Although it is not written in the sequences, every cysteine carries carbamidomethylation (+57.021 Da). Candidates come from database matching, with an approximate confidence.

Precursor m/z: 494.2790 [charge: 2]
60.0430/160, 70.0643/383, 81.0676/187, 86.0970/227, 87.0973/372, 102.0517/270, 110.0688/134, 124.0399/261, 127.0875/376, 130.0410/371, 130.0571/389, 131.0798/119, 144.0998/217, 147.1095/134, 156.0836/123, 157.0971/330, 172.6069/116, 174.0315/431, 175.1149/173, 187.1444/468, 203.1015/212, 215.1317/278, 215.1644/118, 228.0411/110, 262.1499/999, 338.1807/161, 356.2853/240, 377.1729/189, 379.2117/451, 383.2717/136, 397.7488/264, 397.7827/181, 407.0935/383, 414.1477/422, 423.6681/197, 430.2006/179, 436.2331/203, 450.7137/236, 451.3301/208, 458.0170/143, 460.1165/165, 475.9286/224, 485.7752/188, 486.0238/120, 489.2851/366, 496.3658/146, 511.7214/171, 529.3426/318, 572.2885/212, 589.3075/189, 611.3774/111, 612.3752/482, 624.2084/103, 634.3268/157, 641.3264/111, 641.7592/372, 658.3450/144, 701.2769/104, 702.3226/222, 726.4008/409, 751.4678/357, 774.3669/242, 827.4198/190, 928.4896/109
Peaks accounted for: {"175.1149": "y1 +R", "262.1499": "y2 +S", "377.1729": "y3 +D", "383.2717": "b3 +RLL", "496.3658": "b4 +L", "611.3774": "b5 +D", "726.4008": "b6 +D", "485.7752": "p-17^2", "60.0430": "imm. S", "86.0970": "imm. L/I"}
Match: RLLLDDSR
ID confidence: 90%
Mods: none | Monoisotopic mass: 986.5509 Da | Precursor mass error: -7.5 ppm | Matched intensity: 17% | Backbone bonds with an ion: 5 of 7 | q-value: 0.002

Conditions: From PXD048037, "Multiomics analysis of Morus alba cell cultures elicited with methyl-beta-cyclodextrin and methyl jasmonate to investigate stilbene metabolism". The sample was sourced from Morus alba. Recorded for this sample: material: suspension culture cells; extract: total protein, phenol extraction, tryptic digest; time: 24 h. The protease here was trypsin. Fragmentation: CID; instrument: 6550 iFunnel Q-TOF LC/MS.